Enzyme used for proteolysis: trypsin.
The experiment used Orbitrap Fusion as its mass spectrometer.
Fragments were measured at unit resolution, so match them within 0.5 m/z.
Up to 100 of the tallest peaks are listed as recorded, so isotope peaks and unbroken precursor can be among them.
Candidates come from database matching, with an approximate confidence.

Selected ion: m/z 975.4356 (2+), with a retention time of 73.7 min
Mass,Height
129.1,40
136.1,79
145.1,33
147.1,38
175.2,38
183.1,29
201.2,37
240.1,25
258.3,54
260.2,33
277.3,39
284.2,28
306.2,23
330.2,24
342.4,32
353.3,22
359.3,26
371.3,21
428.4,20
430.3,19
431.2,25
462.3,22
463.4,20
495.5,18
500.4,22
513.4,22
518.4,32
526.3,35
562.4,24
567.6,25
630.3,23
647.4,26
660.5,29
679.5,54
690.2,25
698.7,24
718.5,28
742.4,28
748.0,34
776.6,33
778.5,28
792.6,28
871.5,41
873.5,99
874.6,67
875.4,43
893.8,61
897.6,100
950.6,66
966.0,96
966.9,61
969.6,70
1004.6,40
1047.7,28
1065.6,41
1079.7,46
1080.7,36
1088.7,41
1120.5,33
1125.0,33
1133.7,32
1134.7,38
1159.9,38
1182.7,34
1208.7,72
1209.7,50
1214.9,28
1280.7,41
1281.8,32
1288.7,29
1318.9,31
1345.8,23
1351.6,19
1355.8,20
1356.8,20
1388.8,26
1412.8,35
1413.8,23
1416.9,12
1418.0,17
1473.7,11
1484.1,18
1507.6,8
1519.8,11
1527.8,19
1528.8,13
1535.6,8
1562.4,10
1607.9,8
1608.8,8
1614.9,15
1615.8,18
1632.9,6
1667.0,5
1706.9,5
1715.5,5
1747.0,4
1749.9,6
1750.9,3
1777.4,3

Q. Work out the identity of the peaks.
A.
147.1 → y1
260.2 → y2
359.3 → y3
679.5 → y5
792.6 → y6
950.6 → y8
1079.7 → y9
1208.7 → y10
1355.8 → y11
1412.8 → y12
1527.8 → y13
1614.9 → y14
742.4 → b7
871.5 → b8
129.1 → y1-H2O
145.1 → a2
136.1 → imm Y
1080.7 → y9 isotope
1209.7 → y10 isotope
1356.8 → y11 isotope
1413.8 → y12 isotope
1528.8 → y13 isotope
1615.8 → y14 isotope

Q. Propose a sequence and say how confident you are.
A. TAYSDGFEESAIC[+57.0215]C[+57.0215]VLK
P(correct): 99%

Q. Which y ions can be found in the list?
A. y1, y2, y3, y5, y6, y8, y9, y10, y11, y12, y13 and y14.

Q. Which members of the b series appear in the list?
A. b7 and b8.

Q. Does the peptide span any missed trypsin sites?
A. Count: 0.

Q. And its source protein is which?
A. Protein kinase superfamily protein (At4g24100, A0A1P8B4A5), residues 138 to 154; number of other genes with the same peptide: 1.